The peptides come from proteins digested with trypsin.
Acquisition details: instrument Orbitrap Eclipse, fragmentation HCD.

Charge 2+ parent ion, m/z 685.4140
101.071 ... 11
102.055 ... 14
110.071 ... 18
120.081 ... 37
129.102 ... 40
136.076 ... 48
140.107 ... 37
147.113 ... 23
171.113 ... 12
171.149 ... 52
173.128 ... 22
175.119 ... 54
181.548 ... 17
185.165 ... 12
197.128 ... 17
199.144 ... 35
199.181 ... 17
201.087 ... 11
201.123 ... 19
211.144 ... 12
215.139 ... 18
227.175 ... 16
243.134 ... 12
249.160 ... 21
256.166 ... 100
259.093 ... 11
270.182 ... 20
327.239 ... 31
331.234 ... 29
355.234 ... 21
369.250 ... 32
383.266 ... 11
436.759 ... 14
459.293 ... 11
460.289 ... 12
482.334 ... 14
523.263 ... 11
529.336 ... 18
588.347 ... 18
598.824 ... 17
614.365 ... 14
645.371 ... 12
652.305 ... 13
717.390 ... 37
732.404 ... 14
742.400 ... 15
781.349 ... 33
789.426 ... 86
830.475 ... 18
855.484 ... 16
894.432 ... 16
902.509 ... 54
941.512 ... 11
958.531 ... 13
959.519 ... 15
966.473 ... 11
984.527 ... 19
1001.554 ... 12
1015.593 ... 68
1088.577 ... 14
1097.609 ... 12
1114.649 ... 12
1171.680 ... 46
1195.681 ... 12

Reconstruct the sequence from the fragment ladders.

The neutral mass calculated from the precursor m/z 685.4140 and charge 2+ is 1368.813 Da.

y ions: C-terminus first, starting mass water plus a proton (19.018):
y1 147.113: +128.095 = K
y ion 331.234: +184.121 = a gap (could be A + L/I, in either order)
y ion 459.293: +128.059 = Q
y ion 645.371: +186.078 = W
y ion 732.404: +87.033 = S
y ion 789.426: +57.022 = G
y ion 902.509: +113.083 = L/I
y ion 1015.593: +113.084 = L/I
y ion 1171.680: +156.087 = a gap (could be R, or G + V, in either order)
Delta (MH+ - last y): 198.14 = tentatively V + V

b ions in order from the N-terminus, measured from a proton (1.007):
b2 199.144: +198.137 = tentatively V + V
b3 256.166: +57.022 = G
b4 355.234: +99.068 = V

Sequence with mass gaps: [gap 198.137]GVLLGSWQ[gap 184.121]K. L stands for leucine or isoleucine, which have the same mass.

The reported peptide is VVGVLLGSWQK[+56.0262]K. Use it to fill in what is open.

198.137: VV, 198.137 by calculation
184.121: K[+56.0262], 184.121 by calculation
Peptide mass: 1368.813 Da (calculated).

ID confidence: 90%
Fragment assignments: 147.11 = y1; 331.23 = y2; 459.29 = y3; 645.37 = y4; 732.40 = y5; 789.43 = y6; 902.51 = y7; 1015.59 = y8; 1171.68 = y10; 199.14 = b2; 256.17 = b3; 355.23 = b4; 129.10 = y1-H2O; 171.15 = a2; 327.24 = a4; 270.18 = int(GVL); 369.25 = int(VGVL); 383.27 = int(GVLL); 101.07 = Q immonium